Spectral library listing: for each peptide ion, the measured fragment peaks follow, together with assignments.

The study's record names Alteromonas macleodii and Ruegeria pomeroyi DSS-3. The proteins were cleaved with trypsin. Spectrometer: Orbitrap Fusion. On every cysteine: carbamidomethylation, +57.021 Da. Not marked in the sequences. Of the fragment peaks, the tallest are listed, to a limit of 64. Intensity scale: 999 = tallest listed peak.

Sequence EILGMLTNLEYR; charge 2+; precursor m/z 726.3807
156.076 : 101 / 157.133 : 63 /
158.092 : 28 = y1-NH3 / 159.077 : 24 /
159.092 : 93 / 169.098 : 23 /
171.113 : 50 = int(LG) / 175.119 : 239 = y1 /
183.076 : 115 / 185.128 : 87 /
187.072 : 76 / 189.069 : 56 = int(GM) /
197.128 : 213 / 200.103 : 237 /
201.087 : 55 / 201.123 : 26 /
213.098 : 63 / 215.139 : 999 = a2 /
217.137 : 52 = int(ML-CO) / 225.123 : 112 = b2-H2O /
227.103 : 26 / 228.134 : 42 = int(NL) /
233.128 : 50 / 240.134 : 47 /
243.134 : 462 = b2 / 244.093 : 136 /
245.132 : 23 = int(ML) / 246.156 : 28 /
257.131 : 23 / 261.124 : 23 /
268.167 : 39 / 281.149 : 47 /
296.135 : 52 / 302.153 : 103 = int(LGM) /
313.187 : 27 / 314.171 : 71 /
318.180 : 24 / 321.156 : 25 = y2-NH3 /
329.182 : 49 = int(LTN) / 338.181 : 212 = y2 /
338.211 : 133 = b3-H2O / 360.134 : 62 /
395.229 : 274 = b4-H2O / 413.240 : 58 = b4 /
431.195 : 48 / 467.226 : 121 = y3 /
473.216 : 25 / 526.271 : 52 = b5-H2O /
559.268 : 85 / 580.307 : 56 = y4 /
661.277 : 50 / 694.352 : 180 = y5 /
795.399 : 632 = y6 / 831.383 : 50 /
890.472 : 25 = y7-H2O / 891.450 : 46 = y7-NH3 /
908.483 : 531 = y7 / 1017.467 : 46 /
1039.527 : 206 = y8 / 1079.532 : 48 /
1094.551 : 109 / 1095.577 : 98 /
1096.547 : 811 = y9 / 1209.631 : 409 = y10
Confidence: secure

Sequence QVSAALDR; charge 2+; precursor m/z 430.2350
157.108 : 66 = y1-H2O / 158.092 : 143 = y1-NH3 /
159.076 : 88 / 169.061 : 103 /
173.056 : 67 / 173.092 : 52 /
173.128 : 52 / 175.119 : 679 = y1 /
182.129 : 305 / 183.113 : 274 /
185.092 : 74 / 186.087 : 118 /
187.108 : 51 / 195.076 : 90 /
197.129 : 68 / 200.139 : 215 = a2 /
201.123 : 64 / 210.124 : 88 = b2-H2O /
212.103 : 64 = int(SAA-H2O) / 213.087 : 61 /
225.171 : 62 / 228.134 : 53 = b2 /
230.114 : 231 = int(SAA) / 230.148 : 80 /
246.156 : 84 / 248.160 : 234 /
271.175 : 52 / 273.120 : 50 = y2-NH3 /
274.122 : 64 / 288.203 : 180 /
290.146 : 66 = y2 / 298.139 : 68 = b3-NH3 /
333.189 : 86 / 359.240 : 71 /
369.259 : 89 / 387.271 : 103 /
389.250 : 57 / 403.229 : 136 = y3 /
421.225 : 154 = precursor-H2O++ / 442.122 : 74 /
444.293 : 116 / 470.248 : 51 /
470.309 : 109 / 474.269 : 319 = y4 /
481.278 : 63 / 490.280 : 91 /
498.304 : 681 / 502.298 : 75 /
532.265 : 54 / 545.299 : 101 = y5 /
560.293 : 66 / 561.317 : 179 /
583.392 : 132 / 611.387 : 306 /
614.204 : 52 / 629.320 : 101 /
632.346 : 999 = y6 / 633.340 : 176 /
668.419 : 101 / 674.383 : 73 /
684.442 : 97 / 694.421 : 53 /
712.436 : 123 / 743.384 : 83
Confidence: secure

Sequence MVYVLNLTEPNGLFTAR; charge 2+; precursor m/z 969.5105
158.099 : 52 / 175.119 : 156 = y1 /
200.139 : 33 = int(LN-CO) / 203.121 : 297 = a2 /
213.159 : 42 = int(VL) / 228.135 : 101 = int(LN) /
231.116 : 591 = b2 / 235.144 : 252 = int(VY-CO) /
245.130 : 37 / 246.156 : 44 = y2 /
263.139 : 234 = int(VY) / 269.124 : 42 = int(PNG) /
327.202 : 47 = int(VLN) / 344.198 : 50 /
347.204 : 63 = y3 / 349.156 : 79 /
362.206 : 109 = int(VYV) / 376.223 : 65 = int(YVL) /
382.209 : 40 = int(PNGL) / 394.179 : 773 = b3 /
396.179 : 42 / 426.198 : 34 /
462.240 : 42 / 465.254 : 148 = a4 /
466.251 : 43 / 475.288 : 35 = int(VYVL) /
490.265 : 50 = int(YVLN) / 493.248 : 260 = b4 /
494.265 : 107 / 507.263 : 52 /
561.310 : 44 / 603.348 : 52 /
604.281 : 47 / 606.332 : 49 = b5 /
664.376 : 40 = y6 / 675.358 : 33 /
703.343 : 54 = b6-NH3 / 720.368 : 48 = b6 /
753.409 : 41 / 816.430 : 50 = b7-NH3 /
833.466 : 62 / 838.406 : 65 /
858.445 : 87 = y8-NH3 / 875.472 : 999 = y8 /
882.449 : 46 / 995.535 : 33 /
1004.515 : 290 = y9 / 1028.511 : 52 /
1061.533 : 46 / 1065.580 : 53 /
1096.558 : 49 / 1105.562 : 794 = y10 /
1218.647 : 273 = y11 / 1220.637 : 76 /
1266.648 : 57 / 1315.669 : 89 = y12-NH3 /
1316.653 : 92 / 1332.689 : 598 = y12 /
1427.757 : 32 = y13-H2O / 1428.759 : 72 /
1445.774 : 456 = y13 / 1456.734 : 39 /
1544.830 : 88 = y14 / 1707.907 : 38 = y15
Confidence: secure

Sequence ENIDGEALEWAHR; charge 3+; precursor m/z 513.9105
155.081 : 195 / 157.133 : 246 /
158.092 : 102 = y1-NH3 / 159.076 : 105 /
159.091 : 220 = imm W / 161.092 : 242 /
169.133 : 235 / 173.056 : 131 /
175.119 : 999 = y1 / 181.060 : 141 /
183.113 : 106 / 185.128 : 154 /
185.164 : 195 / 187.071 : 288 /
189.086 : 205 / 197.128 : 119 /
199.071 : 172 / 200.139 : 118 /
201.086 : 146 / 209.055 : 134 /
226.082 : 380 = b2-H2O / 226.154 : 107 /
229.118 : 138 / 244.092 : 252 = b2 /
244.165 : 587 / 258.108 : 264 = int(GEA) /
268.165 : 248 / 284.087 : 106 = int(DGE-H2O) /
294.144 : 474 / 302.098 : 339 = int(DGE) /
306.158 : 159 / 311.170 : 185 /
312.179 : 306 = y2 / 328.160 : 105 /
340.666 : 119 = y5-H2O++ / 355.124 : 110 /
373.135 : 245 = int(DGEA) / 381.249 : 150 /
383.215 : 473 = y3 / 391.161 : 206 /
403.229 : 319 / 406.213 : 142 = y6++ /
419.773 : 897 / 441.733 : 182 = y7++ /
464.286 : 246 / 516.313 : 316 /
534.765 : 178 = y9++ / 543.288 : 153 /
569.293 : 899 = y4 / 577.369 : 147 /
587.350 : 999 / 592.277 : 181 = y10++ /
595.378 : 113 / 642.356 : 101 /
664.789 : 340 / 686.417 : 250 /
698.335 : 931 = y5 / 714.325 : 140 /
741.484 : 199 / 757.383 : 256 /
783.472 : 230 / 811.419 : 488 = y6 /
838.541 : 247 / 882.455 : 394 = y7
Confidence: secure

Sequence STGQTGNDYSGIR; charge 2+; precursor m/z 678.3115
158.092 : 46 = y1-NH3 / 159.076 : 48 = int(TG) /
161.092 : 243 = a2 / 169.061 : 100 /
171.076 : 126 = b2-H2O / 175.119 : 213 = y1 /
176.103 : 25 / 185.092 : 23 /
186.087 : 209 = int(GQ) / 189.087 : 381 = b2 /
210.087 : 21 / 212.103 : 30 = int(QT-H2O) /
213.087 : 44 / 228.097 : 148 = b3-H2O /
230.113 : 26 = int(QT) / 245.124 : 73 /
246.107 : 23 = b3 / 252.097 : 40 /
263.135 : 179 / 269.124 : 58 = int(TGQ-H2O) /
270.107 : 64 / 277.093 : 22 /
287.134 : 127 = int(TGQ) / 288.202 : 35 = y2 /
329.144 : 23 / 345.224 : 162 = y3 /
346.172 : 23 = a4 / 356.156 : 63 = b4-H2O /
374.166 : 64 = b4 / 378.140 : 22 /
388.142 : 25 = int(TGND) / 415.230 : 28 = y4-NH3 /
422.167 : 31 / 432.256 : 275 = y4 /
439.195 : 25 / 440.180 : 25 /
457.205 : 27 = b5-H2O / 458.192 : 21 = b5-NH3 /
475.214 : 37 = b5 / 482.727 : 28 = y9-H2O++ /
499.176 : 25 / 537.751 : 39 /
546.757 : 81 = y10-H2O++ / 558.245 : 36 /
566.754 : 92 / 575.270 : 39 = y11-H2O++ /
575.763 : 60 = y11-NH3++ / 595.319 : 502 = y5 /
660.797 : 27 / 710.345 : 246 = y6 /
807.365 : 31 = y7-NH3 / 824.388 : 203 = y7 /
864.386 : 59 = y8-NH3 / 881.410 : 840 = y8 /
938.432 : 36 / 964.447 : 66 = y9-H2O /
965.438 : 78 = y9-NH3 / 982.457 : 999 = y9 /
1093.493 : 48 = y10-NH3 / 1110.515 : 56 = y10 /
1132.504 : 32 / 1149.527 : 36 = y11-H2O /
1150.515 : 85 = y11-NH3 / 1167.537 : 296 = y11
Confidence: secure